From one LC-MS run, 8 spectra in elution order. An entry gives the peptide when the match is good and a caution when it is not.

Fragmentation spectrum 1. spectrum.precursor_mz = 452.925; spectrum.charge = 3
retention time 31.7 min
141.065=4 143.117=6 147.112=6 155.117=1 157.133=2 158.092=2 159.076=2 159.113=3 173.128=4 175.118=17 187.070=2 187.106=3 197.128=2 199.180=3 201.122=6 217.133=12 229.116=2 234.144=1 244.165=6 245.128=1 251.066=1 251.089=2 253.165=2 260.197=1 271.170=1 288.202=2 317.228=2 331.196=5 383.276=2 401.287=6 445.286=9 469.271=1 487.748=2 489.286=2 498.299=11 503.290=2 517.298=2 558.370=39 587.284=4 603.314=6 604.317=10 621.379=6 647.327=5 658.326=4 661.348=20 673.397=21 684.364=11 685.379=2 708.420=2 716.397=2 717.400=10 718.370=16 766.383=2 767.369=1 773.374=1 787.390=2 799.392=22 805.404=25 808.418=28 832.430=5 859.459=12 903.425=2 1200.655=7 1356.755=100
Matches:
  LLRDADDLQK[Methyl]R (prob. 90%)
Mods: methylation on K10
Residues whose order the peaks leave open: L1-R3, A5-D6
Explained peaks: 158.092: y1-NH3 | 175.118: y1 | 199.180: a2 | 317.228: y2 | 383.276: b3 | 445.286: y3 | 487.748: y8++ | 498.299: b4 | 558.370: y4 | 673.397: y5 | 684.364: b6 | 799.392: b7 | 859.459: y7 | 1356.755: p

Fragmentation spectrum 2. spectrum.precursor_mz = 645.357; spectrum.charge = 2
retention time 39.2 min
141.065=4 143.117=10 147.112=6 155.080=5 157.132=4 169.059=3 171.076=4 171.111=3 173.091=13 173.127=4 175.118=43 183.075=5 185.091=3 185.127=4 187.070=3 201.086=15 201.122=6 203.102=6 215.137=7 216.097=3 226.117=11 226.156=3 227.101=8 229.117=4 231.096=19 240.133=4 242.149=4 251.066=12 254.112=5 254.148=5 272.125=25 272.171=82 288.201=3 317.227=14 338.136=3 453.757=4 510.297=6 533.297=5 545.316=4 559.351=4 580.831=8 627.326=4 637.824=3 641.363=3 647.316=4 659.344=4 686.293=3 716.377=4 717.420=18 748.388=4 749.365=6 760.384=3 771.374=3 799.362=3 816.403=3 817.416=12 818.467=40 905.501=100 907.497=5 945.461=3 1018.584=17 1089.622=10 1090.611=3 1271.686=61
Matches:
  EAALSTALSEK[Methyl]R (prob. 90%)
Mods: methylation on K11
Residues whose order the peaks leave open: A7-L8, S9-E10
Explained peaks: 157.132: AL-CO internal | 173.091: a2 | 173.127: LS-CO internal | 175.118: y1 | 183.075: b2-H2O | 185.127: AL internal | 201.086: b2 | 201.122: LS internal | 254.112: b3-H2O | 272.125: b3 | 317.227: y2 | 533.297: y4 | 545.316: y10++ | 580.831: y11++ | 717.420: y6 | 818.467: y7 | 905.501: y8 | 1018.584: y9 | 1089.622: y10

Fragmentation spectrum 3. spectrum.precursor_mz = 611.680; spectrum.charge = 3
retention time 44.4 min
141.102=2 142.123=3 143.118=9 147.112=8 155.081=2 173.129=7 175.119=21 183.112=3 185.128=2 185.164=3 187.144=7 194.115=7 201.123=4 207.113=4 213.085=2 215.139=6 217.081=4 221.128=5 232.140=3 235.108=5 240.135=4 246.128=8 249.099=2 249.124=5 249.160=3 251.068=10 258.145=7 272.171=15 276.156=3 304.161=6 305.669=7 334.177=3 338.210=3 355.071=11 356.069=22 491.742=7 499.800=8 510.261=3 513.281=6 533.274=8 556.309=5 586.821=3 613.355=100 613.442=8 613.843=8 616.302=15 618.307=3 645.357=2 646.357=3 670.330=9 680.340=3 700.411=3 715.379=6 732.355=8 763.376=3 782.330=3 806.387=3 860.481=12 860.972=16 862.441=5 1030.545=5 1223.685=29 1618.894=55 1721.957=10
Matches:
  ITGYIIK[Methyl]YEKPGSPPR (prob. 80%)
  ITGYIIKYEK[Methyl]PGSPPR (prob. 5%)
Explained peaks, assuming the first: 175.119: y1 | 187.144: a2 | 215.139: b2 | 272.171: y2 | 305.669: y6++ | 334.177: GYI internal | 513.281: y5 | 586.821: y10++ | 860.481: y15++ | 1030.545: y9 | 1223.685: b10 | 1618.894: y14

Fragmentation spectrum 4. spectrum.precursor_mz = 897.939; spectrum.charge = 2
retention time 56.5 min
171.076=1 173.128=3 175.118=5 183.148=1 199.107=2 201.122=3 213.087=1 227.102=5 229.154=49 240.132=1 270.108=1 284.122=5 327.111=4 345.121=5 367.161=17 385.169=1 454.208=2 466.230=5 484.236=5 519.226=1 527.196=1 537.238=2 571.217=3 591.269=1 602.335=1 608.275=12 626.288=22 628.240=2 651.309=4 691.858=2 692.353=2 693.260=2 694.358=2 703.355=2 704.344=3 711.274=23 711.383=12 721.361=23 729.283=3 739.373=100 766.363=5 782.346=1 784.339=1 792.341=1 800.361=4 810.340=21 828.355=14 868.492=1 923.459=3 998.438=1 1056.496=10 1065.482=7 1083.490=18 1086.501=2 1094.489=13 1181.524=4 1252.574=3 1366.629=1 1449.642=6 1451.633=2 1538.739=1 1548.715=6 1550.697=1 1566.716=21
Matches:
  HSQTTAIPSC[Carbamidomethyl]PEGTVPL (prob. 90%)
Mods: carbamidomethylation on C10
Residues whose order the peaks leave open: H1-T4, T5-A6, P8-S9, P11-V15, P16-L17
Explained peaks: 173.128: TV-CO internal | 199.107: PE-CO internal | 201.122: TV internal | 227.102: PE internal | 229.154: y2 | 284.122: PEG internal | 327.111: PSC[Carbamidomethyl]-H2O internal | 345.121: PSC[Carbamidomethyl] internal | 385.169: PEGT internal | 454.208: b4 | 484.236: PEGTV internal | 537.238: b5-H2O | 571.217: PSC[Carbamidomethyl]PE internal | 608.275: b6-H2O | 626.288: b6 | 628.240: PSC[Carbamidomethyl]PEG internal | 711.383: a7 | 721.361: b7-H2O | 739.373: b7 | 923.459: b9 | 1056.496: y10 | 1065.482: b10-H2O | 1083.490: b10 | 1449.642: b14-H2O | 1548.715: b15-H2O | 1566.716: b15

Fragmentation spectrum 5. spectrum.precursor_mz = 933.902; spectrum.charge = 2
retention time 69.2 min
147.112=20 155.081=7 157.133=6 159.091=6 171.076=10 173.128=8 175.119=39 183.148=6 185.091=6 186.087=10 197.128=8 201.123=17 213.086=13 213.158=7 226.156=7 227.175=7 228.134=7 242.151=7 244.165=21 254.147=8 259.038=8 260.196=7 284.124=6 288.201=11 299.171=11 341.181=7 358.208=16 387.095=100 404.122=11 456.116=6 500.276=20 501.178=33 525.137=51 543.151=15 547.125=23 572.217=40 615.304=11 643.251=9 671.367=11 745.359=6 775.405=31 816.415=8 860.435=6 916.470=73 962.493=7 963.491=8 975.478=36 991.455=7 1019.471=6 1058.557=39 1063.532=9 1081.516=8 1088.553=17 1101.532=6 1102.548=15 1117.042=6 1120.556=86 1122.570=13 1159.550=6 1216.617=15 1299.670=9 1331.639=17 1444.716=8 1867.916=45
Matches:
  C[Pyro-carbamidomethyl]DQC[Carbamidomethyl]SLGTFSLDAANPK (prob. 75%)
Explained peaks: 147.112: y1 | 226.156: y2-H2O | 244.165: y2 | 259.038: b2 | 341.181: y3-NH3 | 358.208: y3 | 387.095: b3 | 404.122: DQC[Carbamidomethyl] internal | 500.276: y5 | 547.125: b4 | 615.304: y6 | 962.493: y9 | 963.491: y9 13C | 1063.532: y10 | 1102.548: y11-H2O | 1120.556: y11 | 1216.617: y12-NH3

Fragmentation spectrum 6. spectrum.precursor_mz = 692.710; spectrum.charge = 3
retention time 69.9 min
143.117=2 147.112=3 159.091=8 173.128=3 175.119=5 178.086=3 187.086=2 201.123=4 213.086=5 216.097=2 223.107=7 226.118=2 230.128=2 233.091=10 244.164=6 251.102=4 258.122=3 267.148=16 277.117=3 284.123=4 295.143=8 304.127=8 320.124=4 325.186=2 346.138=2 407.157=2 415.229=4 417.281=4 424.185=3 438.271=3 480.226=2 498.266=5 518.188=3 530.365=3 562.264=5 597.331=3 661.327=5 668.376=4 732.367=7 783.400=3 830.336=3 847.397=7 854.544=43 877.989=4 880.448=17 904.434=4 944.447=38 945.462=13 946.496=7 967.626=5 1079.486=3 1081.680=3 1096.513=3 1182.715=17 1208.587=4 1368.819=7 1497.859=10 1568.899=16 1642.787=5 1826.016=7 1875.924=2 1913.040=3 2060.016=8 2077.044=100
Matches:
  YSAWAESVTNLPQVIK[Methyl]QK (prob. 80%)
  YSAWAESVTNLPQVIKQK[Methyl] (prob. 5%)
Explained peaks, assuming the first: 147.112: y1 | 159.091: imm(W) | 223.107: a2 | 233.091: b2-H2O | 251.102: b2 | 304.127: b3-H2O | 325.186: NLP internal | 417.281: y3 | 438.271: LPQV internal | 530.365: y4 | 854.544: y7 | 877.989: y15++ | 967.626: y8 | 1081.680: y9 | 1182.715: y10 | 1368.819: y12 | 1497.859: y13 | 1568.899: y14 | 1826.016: y16 | 1913.040: y17

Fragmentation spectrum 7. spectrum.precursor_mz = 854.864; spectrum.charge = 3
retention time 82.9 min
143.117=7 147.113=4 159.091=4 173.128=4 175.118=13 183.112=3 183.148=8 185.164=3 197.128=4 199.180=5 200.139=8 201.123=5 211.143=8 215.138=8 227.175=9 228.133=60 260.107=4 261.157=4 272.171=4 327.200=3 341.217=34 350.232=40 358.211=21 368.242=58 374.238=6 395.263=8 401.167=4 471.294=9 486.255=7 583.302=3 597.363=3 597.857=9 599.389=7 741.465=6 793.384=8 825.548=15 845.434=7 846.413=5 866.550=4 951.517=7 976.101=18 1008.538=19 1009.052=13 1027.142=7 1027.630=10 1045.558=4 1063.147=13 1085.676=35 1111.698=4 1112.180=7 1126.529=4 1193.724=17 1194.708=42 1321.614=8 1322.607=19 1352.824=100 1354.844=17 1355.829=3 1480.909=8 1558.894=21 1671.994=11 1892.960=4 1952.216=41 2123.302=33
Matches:
  LNLVATPLFLKPGIPYPIK[Methyl]VQVK (prob. 35%)
Explained peaks: 147.113: y1 | 200.139: a2 | 228.133: b2 | 327.200: NLV internal | 341.217: b3 | 358.211: PLF internal | 374.238: y3 | 471.294: PLFL internal | 597.363: b11-NH3++ | 599.389: PLFLK internal | 825.548: y7 | 976.101: y17++ | 1085.676: y9 | 1111.698: y20++ | 1193.724: b11-NH3 | 1352.824: y12 | 1480.909: y13 | 2123.302: y19

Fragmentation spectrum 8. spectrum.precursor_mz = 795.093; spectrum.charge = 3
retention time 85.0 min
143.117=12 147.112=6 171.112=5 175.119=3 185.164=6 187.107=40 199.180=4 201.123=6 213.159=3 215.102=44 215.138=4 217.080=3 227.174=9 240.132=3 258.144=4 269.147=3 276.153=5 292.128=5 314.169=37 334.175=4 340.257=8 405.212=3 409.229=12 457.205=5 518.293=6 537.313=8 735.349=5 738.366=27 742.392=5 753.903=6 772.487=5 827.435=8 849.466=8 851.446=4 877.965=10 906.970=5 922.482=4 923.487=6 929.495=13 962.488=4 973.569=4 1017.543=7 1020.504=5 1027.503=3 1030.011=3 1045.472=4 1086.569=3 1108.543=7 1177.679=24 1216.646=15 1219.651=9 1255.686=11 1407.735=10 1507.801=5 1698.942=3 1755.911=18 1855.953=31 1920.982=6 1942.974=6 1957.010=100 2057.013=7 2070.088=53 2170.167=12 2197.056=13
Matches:
  DVVLTTTFVDDIK[Methyl]ALPTTYEK (prob. 85%)
Mods: methylation on K13
Residues whose order the peaks leave open: D1-V2, I12-K13, P16-Y19
Explained peaks: 147.112: y1 | 185.164: VL-CO internal | 187.107: a2 | 213.159: VL internal | 215.102: b2 | 215.138: LT internal | 258.144: y2-H2O | 276.153: y2 | 314.169: b3 | 738.366: y6 | 753.903: y13++ | 827.435: y14++ | 851.446: y7 | 877.965: y15++ | 922.482: y8 | 1177.679: y10 | 1407.735: y12 | 1855.953: y16 | 1957.010: y17 | 2070.088: y18

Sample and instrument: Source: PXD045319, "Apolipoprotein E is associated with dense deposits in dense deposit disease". Origin (species): Homo sapiens. FFPE kidney sections; glomeruli laser-microdissected, heat-extracted in Tris/zwittergent, reduced (TCEP), alkylated, trypsin/LysC digested; nanoLC C18 80-min gradient, DDA on Orbitrap Exploris 480 or Q Exactive HF. Protease used: trypsin.